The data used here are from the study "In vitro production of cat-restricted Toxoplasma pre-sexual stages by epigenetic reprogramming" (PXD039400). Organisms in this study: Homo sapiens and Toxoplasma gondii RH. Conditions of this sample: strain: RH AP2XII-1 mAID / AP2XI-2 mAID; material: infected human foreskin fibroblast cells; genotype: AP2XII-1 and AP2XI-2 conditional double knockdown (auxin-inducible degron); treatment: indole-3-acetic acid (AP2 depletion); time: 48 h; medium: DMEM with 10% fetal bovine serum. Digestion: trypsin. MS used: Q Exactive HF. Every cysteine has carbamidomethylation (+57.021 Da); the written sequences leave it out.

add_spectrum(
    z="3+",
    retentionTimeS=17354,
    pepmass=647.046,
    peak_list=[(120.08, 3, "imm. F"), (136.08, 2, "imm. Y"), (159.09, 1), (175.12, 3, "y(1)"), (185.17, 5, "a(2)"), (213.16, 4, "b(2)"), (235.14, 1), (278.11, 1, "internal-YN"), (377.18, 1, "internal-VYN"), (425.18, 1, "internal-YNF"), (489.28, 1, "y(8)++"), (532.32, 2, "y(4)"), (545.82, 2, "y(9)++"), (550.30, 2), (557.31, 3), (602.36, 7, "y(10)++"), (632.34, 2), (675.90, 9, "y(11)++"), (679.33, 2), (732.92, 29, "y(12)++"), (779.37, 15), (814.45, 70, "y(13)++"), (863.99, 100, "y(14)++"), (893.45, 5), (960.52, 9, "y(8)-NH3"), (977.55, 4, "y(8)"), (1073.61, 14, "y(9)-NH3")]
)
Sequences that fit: {"LVVYNFILTTSRPFLR": 0.99}
Modified residues: none | Formula: C93H147N23O22 | Theoretical neutral mass: 1938.1091 Da | Share of listed intensity explained: 89% | Backbone bonds with an ion: 9 of 15 | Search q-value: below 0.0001